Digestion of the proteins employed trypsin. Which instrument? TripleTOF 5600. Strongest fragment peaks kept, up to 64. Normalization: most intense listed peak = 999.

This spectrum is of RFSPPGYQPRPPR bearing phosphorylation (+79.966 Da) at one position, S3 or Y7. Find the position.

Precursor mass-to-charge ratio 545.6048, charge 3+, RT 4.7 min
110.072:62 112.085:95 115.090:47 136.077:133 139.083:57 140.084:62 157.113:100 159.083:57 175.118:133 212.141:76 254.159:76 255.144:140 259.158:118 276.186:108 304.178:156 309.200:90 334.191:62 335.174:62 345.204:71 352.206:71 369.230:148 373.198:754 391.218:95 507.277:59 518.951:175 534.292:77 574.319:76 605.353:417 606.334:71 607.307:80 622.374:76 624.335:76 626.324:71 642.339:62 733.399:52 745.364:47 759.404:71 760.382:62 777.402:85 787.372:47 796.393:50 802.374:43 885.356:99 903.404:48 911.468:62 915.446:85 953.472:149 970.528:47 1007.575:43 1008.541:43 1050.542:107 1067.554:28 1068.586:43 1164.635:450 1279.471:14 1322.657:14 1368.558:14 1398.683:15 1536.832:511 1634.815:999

Supporting ion data: y9^2+ at 534.292, y8 at 970.528 and y10 at 1164.635. Fit: S3, not Y7. Site: S3. Peptide: RFS[Phospho]PPGYQPRPPR.

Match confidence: high, 99%
Fragment matches: 136.077 (Y immonium) | 175.118 (y1) | 255.144 (y2-17) | 276.186 (a2) | 304.178 (b2) | 369.230 (y3) | 373.198 (b3-98) | 534.292 (y9^2+) | 605.353 (y5-17) | 622.374 (y5) | 624.335 (b6-98) | 733.399 (y6-17) | 885.356 (b7) | 915.446 (b8-98) | 970.528 (y8) | 1050.542 (y9-17) | 1067.554 (y9) | 1164.635 (y10)